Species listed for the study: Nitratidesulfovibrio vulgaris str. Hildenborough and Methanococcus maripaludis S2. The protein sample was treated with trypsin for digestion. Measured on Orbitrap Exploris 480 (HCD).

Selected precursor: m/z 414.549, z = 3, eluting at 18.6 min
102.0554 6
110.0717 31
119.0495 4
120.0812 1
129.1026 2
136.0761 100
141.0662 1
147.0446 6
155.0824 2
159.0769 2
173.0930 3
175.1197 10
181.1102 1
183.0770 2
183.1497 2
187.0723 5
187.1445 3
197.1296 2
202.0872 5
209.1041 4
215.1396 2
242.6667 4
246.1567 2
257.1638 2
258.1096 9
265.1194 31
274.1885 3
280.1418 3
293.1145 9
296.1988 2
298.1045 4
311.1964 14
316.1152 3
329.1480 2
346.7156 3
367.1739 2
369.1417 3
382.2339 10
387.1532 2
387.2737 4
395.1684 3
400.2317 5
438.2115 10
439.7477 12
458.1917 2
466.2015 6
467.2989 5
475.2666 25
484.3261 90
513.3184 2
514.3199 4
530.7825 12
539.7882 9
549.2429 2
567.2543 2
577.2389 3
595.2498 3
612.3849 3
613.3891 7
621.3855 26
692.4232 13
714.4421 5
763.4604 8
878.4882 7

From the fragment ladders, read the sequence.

The neutral mass calculated from the precursor m/z 414.549 and charge 3+ is 1240.625 Da.

Beginning at water plus a proton (19.018), read the y ions from the C-terminus:
y1 175.1197: +156.1019 = R
y2 274.1885: +99.0688 = V
y3 387.2737: +113.0852 = L/I
y4 484.3261: +97.0524 = P
y5 621.3855: +137.0594 = H
y6 692.4232: +71.0377 = A
y7 763.4604: +71.0372 = A
y8 878.4882: +115.0278 = D
Spacing between the final y ion and MH+: 363.14 = residues not identified by this step

From these steps alone: [gap 363.14]DAAHPLVR. Each L may be isoleucine.

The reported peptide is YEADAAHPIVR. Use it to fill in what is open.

- YEA: calculated 363.143, observed 363.14
The peptide's calculated mass is 1240.620 Da.

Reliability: high
Ion assignments: 175.1197 [y1+], 274.1885 [y2+], 387.2737 [y3+], 484.3261 [y4+], 242.6667 [y4++], 621.3855 [y5+], 311.1964 [y5++], 692.4232 [y6+], 346.7156 [y6++], 763.4604 [y7+], 382.2339 [y7++], 878.4882 [y8+], 439.7477 [y8++], 475.2666 [y9++], 539.7882 [y10++], 293.1145 [b2+], 257.1638 [y2-NH3+], 467.2989 [y4-NH3+], 530.7825 [y10-H2O++], 265.1194 [a2+], 159.0769 [internal AD-CO], 181.1102 [internal AH-CO], 187.0723 [internal AD], 209.1041 [internal AH], 258.1096 [internal ADA], 280.1418 [internal AAH], 298.1045 [internal EAD-H2O], 316.1152 [internal EAD], 329.1480 [internal ADAA], 387.1532 [internal EADA], 395.1684 [internal DAAH], 102.0554 [immonium E], 110.0717 [immonium H], 136.0761 [immonium Y]